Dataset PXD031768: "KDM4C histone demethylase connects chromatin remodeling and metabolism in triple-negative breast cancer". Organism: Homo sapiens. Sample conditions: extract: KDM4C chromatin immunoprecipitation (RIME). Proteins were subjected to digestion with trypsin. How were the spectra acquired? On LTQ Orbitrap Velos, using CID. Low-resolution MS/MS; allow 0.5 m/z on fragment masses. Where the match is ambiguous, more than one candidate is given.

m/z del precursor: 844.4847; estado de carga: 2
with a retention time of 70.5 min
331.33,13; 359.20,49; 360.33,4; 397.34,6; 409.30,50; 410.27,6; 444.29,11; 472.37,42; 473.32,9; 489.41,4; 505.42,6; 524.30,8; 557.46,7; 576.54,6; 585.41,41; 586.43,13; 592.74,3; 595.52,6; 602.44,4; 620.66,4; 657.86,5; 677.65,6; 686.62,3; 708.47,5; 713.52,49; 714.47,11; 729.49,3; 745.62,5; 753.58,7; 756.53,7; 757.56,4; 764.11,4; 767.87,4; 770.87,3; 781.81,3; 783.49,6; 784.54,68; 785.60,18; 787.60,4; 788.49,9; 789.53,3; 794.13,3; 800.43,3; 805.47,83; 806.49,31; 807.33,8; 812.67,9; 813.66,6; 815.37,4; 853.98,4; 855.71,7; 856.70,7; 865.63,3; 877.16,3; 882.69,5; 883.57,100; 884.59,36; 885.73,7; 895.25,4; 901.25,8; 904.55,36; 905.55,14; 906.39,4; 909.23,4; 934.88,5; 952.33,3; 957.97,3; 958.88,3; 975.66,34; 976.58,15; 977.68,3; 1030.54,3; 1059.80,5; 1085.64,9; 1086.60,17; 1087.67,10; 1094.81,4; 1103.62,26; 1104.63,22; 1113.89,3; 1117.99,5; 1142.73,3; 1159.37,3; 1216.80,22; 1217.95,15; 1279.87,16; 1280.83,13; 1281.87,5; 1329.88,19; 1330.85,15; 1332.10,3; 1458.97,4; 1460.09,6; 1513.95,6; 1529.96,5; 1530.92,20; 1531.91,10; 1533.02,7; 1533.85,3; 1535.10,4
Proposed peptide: (tmt)-ELLQAVPLADSFR
Conf.: very high
Chemical formula: C74[13C]4H127N18[15N]O22; Error: +2.4 ppm; Cleavages seen: 10 of 12; Measured neutral mass: 1686.955 Da; Specificity: one end was not made by the enzyme
Matched peaks:
m/z 331.33: a1
m/z 359.20: b1
m/z 360.33: b1 M+1
m/z 409.30: y3
m/z 410.27: y3 M+1
m/z 444.29: a2
m/z 472.37: b2
m/z 473.32: b2 M+1
m/z 524.30: y4
m/z 557.46: a3
m/z 585.41: b3
m/z 586.43: b3 M+1
m/z 708.47: y6
m/z 713.52: b4
m/z 714.47: b4 M+1
m/z 756.53: a5
m/z 784.54: b5
m/z 785.60: b5 M+1
m/z 788.49: y7-NH3
m/z 789.53: y7-NH3 M+1
m/z 805.47: y7
m/z 806.49: y7 M+1
m/z 865.63: b6-H2O
m/z 883.57: b6
m/z 884.59: b6 M+1
m/z 904.55: y8
m/z 905.55: y8 M+1
m/z 975.66: y9
m/z 976.58: y9 M+1
m/z 1085.64: y10-H2O
m/z 1086.60: y10-NH3
m/z 1087.67: y10-NH3 M+1
m/z 1103.62: y10
m/z 1104.63: y10 M+1
m/z 1216.80: y11
m/z 1217.95: y11 M+1
m/z 1279.87: b10
m/z 1280.83: b10 M+1
m/z 1329.88: y12
m/z 1330.85: y12 M+1
m/z 1513.95: b12